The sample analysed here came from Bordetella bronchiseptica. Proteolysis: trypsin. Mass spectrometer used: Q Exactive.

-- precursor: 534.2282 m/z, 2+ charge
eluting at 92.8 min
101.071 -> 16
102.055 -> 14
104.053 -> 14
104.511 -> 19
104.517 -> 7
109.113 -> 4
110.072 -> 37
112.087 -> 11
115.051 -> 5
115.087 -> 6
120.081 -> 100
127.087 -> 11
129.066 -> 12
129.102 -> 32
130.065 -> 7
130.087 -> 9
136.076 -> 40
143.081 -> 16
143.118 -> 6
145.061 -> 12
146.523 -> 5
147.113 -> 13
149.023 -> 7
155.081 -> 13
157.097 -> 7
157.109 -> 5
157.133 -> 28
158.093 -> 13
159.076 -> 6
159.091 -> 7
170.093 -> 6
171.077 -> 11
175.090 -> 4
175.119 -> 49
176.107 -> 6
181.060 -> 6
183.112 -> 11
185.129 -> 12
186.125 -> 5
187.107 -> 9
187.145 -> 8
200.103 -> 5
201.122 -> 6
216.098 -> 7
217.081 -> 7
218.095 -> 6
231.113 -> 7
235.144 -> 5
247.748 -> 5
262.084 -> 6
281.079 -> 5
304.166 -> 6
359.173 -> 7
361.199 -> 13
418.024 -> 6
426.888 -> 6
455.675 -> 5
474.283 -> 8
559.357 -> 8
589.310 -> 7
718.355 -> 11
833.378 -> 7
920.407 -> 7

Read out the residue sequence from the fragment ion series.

Precursor: m/z 534.2282; charge: 2+; neutral mass: 1066.442 Da.

y series, read from the C-terminus, beginning at water plus a proton (19.018):
y1 175.119: +156.101 = R
y2 361.199: +186.080 = W
y3 474.283: +113.084 = L/I
y4 589.310: +115.027 = D
y5 718.355: +129.045 = E
y6 833.378: +115.023 = D
y7 920.407: +87.029 = S
From the last y ion to the whole peptide (MH+): 147.04 = M(+15.99)

The peptide matched here is M[+15.9949]SDEDIWR; its mass is calculated as 1066.439 Da. Telling L from I takes more than these masses.

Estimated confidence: 0.99
Labelled peaks:
immonium E 102.055
immonium M 104.053
immonium R-NH3 112.087
y(1)-H2O 157.109
y(1)-NH3 158.093
immonium W 159.091
b(2)-CH4SO 171.077
y(1) 175.119
y(2) 361.199
y(3) 474.283
y(4) 589.310
y(5) 718.355
y(6) 833.378
y(7) 920.407